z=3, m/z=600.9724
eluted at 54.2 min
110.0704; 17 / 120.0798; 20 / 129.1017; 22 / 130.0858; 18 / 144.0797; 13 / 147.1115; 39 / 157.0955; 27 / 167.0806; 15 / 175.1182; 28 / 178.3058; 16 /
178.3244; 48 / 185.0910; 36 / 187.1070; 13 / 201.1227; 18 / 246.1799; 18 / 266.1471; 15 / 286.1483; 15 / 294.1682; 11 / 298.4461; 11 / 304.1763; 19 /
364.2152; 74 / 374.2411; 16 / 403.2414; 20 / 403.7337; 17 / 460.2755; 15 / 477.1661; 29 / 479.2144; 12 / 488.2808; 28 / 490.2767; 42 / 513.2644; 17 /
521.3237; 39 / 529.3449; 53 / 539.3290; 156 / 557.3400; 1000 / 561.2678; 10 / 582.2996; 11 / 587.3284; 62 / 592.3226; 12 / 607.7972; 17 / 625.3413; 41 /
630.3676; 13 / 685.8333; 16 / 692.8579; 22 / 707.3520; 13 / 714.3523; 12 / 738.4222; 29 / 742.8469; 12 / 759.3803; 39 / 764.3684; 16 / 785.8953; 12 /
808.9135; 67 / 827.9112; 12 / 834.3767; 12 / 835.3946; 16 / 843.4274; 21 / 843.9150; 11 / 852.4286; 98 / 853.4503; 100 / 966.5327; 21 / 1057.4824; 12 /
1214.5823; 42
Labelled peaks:
110.0704,imm H
120.0798,imm F
129.1017,y1-H2O
130.0858,y1-NH3
147.1115,y1
157.0955,a2
167.0806,b2-H2O
185.0910,b2
246.1799,y2
266.1471,b3-H2O
294.1682,b5^2
374.2411,y4
403.2414,int. VFR
477.1661,int. PC(triox)ID
488.2808,y5
490.2767,int. SVFR
587.3284,b5
607.7972,y11^2
625.3413,y6
685.8333,y12^2
738.4222,y7
742.8469,b13^2
759.3803,y13^2
808.9135,y14^2
827.9112,b15^2
843.4274,y15-H2O^2
843.9150,y15-NH3^2
852.4286,y15^2
853.4503,y8
966.5327,y9
1214.5823,y11
Plausible peptides:
* PSVFRPC(triox)IDLHNGAVK (85%)
* something else (15%)
Theoretical neutral mass: 1799.8989 Da
Bond coverage: 14 of 15
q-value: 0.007

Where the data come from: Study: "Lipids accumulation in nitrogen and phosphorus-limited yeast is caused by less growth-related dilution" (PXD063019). The study covers Yarrowia lipolytica and Rhodotorula toruloides. Sample conditions: strain: IFO0880; material: cells; method: label-free data-dependent acquisition, Orbitrap Fusion Lumos. The digest was prepared with trypsin. Fragmentation type: HCD.